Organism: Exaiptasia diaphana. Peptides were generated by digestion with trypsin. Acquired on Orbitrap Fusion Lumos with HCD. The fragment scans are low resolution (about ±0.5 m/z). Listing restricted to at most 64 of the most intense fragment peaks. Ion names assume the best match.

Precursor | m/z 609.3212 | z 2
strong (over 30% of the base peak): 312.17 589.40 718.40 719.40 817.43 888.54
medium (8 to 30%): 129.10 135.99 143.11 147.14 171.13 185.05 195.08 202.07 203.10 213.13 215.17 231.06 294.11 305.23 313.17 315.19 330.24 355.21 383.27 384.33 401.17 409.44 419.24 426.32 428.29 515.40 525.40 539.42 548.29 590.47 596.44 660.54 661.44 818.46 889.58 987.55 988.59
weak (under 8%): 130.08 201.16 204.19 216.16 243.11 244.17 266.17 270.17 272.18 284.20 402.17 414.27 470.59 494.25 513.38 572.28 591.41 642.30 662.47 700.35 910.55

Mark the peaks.
147.14 → y1
204.19 → y2
305.23 → y3
419.24 → y4
548.29 → y5
718.40 → y7
817.43 → y8
409.44 → y8^2+
888.54 → y9
987.55 → y10
494.25 → y10^2+
231.06 → b2
330.24 → b3
401.17 → b4
129.10 → y1-18
700.35 → y7-18
213.13 → b2-18
312.17 → b3-18
383.27 → b4-18
642.30 → a7
384.33 → b4-18 isotope
719.40 → y7 isotope
818.46 → y8 isotope
889.58 → y9 isotope

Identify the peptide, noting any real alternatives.
ETVAVGLENTGK
P(correct): 0.99